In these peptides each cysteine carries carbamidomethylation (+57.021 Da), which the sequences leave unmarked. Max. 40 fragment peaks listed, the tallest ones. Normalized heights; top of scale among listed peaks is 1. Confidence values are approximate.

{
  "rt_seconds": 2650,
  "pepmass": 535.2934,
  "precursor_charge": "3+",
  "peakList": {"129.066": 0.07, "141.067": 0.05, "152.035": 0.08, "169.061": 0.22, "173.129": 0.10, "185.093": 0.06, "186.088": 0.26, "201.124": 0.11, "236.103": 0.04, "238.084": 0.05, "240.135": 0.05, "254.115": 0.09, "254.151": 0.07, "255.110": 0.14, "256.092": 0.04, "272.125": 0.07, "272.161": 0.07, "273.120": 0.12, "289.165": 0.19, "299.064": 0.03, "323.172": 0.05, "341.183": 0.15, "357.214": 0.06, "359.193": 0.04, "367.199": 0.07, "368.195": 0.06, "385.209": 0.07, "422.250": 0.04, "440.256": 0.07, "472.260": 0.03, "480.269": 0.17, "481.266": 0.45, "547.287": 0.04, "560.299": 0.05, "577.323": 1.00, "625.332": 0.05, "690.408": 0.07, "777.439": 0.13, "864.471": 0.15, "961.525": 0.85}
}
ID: GQSLASVPSSLPPHAR, 99%
Mods: none
Molecular formula: C69H114N22O22
Theoretical neutral mass: 1602.8478 Da
Precursor error: +6.6 ppm
Share of listed intensity explained: 84%
Bonds covered: 8 of 15
Source protein: Transforming growth factor beta activator LRRC33 (NRROS, Q86YC3)
Location: 45-60
Residues whose order the peaks leave open: G1-Q2, L4-V7, P13-R16
Identified fragments:
480.269 y4
577.323 y5
289.165 y5++
690.408 y6
777.439 y7
864.471 y8
961.525 y9
481.266 y9++
186.088 b2
273.120 b3
560.299 y5-NH3
472.260 y9-H2O++
169.061 b2-NH3
255.110 b3-H2O
256.092 b3-NH3
368.195 b4-H2O
625.332 b7-H2O
173.129 SL-CO internal
185.093 PS internal
201.124 SL internal
254.115 PSS-H2O internal
254.151 SLA-H2O internal
272.125 PSS internal
272.161 SLA internal
359.193 SLAS internal
385.209 PSSL internal

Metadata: Organism: Homo sapiens. Cleavage enzyme: trypsin. Acquired with HCD fragmentation.